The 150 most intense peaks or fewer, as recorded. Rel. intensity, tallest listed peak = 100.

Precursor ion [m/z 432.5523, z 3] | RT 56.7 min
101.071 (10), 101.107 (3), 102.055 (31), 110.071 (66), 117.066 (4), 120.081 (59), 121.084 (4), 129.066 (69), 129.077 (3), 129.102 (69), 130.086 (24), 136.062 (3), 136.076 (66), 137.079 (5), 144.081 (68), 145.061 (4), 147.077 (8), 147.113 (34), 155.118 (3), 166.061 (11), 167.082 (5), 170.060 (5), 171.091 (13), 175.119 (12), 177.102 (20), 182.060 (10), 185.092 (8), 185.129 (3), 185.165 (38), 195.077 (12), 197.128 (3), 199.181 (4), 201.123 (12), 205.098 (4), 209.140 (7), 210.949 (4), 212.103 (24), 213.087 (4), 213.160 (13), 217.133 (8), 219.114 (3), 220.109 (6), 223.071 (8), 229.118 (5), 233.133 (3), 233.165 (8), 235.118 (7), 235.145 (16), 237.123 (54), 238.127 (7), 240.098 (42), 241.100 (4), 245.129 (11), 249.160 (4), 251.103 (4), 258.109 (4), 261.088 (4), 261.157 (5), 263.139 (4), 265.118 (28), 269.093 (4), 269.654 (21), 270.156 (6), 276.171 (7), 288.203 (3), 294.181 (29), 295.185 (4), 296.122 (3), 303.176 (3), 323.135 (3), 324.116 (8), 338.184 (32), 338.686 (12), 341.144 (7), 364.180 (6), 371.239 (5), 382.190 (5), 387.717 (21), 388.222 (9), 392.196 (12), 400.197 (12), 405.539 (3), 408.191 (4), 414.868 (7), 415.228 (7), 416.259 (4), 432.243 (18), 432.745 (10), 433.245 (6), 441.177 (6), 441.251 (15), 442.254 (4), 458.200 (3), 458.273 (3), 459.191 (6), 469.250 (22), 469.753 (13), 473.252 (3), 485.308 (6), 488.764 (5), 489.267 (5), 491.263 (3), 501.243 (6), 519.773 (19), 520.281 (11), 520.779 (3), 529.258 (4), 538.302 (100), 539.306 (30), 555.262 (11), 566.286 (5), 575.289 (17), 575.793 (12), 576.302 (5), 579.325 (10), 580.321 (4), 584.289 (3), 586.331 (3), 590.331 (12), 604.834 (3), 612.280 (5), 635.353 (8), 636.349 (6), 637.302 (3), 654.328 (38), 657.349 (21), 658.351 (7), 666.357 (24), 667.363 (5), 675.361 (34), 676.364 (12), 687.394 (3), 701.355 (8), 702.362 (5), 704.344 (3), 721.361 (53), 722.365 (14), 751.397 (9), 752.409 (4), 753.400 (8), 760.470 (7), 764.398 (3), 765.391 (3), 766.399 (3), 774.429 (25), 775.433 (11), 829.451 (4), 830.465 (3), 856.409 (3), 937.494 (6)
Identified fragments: y1 (147.11) | y2 (294.18) | y3 (441.25) | y4 (538.30) | y4++ (269.65) | y5 (675.36) | y5++ (338.18) | y6 (774.43) | y6++ (387.72) | y7 (937.49) | y7++ (469.25) | y8++ (519.77) | b2 (258.11) | y1-H2O (129.10) | y1-NH3 (130.09) | y2-H2O (276.17) | y9-NH3++ (575.29) | b2-H2O (240.10) | b3-H2O (341.14) | a1 (102.06) | PF-CO internal (217.13) | HP internal (235.12) | YV-CO internal (235.15) | TY-CO internal (237.12) | PF internal (245.13) | YV internal (263.14) | TY internal (265.12) | HPF internal (382.19) | PFF internal (392.20) | YVH internal (400.20) | TYVH internal (501.24) | HPFF internal (529.26) | immonium Q (101.07) | immonium K (101.11) | immonium H (110.07) | immonium F (120.08) | immonium Y (136.08) | immonium F iso1 (121.08) | immonium Y iso1 (137.08) | TY-CO internal iso1 (238.13) | b2-H2O iso1 (241.10) | y4++ iso1 (270.16) | y2 iso1 (295.19) | y5++ iso1 (338.69) | y6++ iso1 (388.22) | y3 iso1 (442.25) | y7++ iso1 (469.75) | y4 iso1 (539.31) | y9-NH3++ iso1 (575.79) | y5 iso1 (676.36) | y6 iso1 (775.43)
Peptide candidates:
* EQTYVHPFFK | 99%
Elemental formula: C63H86N14O16 | Precursor error: +0.3 ppm | Bonds covered: 8 of 9 | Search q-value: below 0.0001 | Observed mass: 1294.635 Da | Order not fixed by the main ion series: E1-Q2

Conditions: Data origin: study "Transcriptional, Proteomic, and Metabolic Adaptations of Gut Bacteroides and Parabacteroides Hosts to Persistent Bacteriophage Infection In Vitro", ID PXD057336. Enzyme: trypsin. Instrument and fragmentation method: Orbitrap Exploris 480, HCD.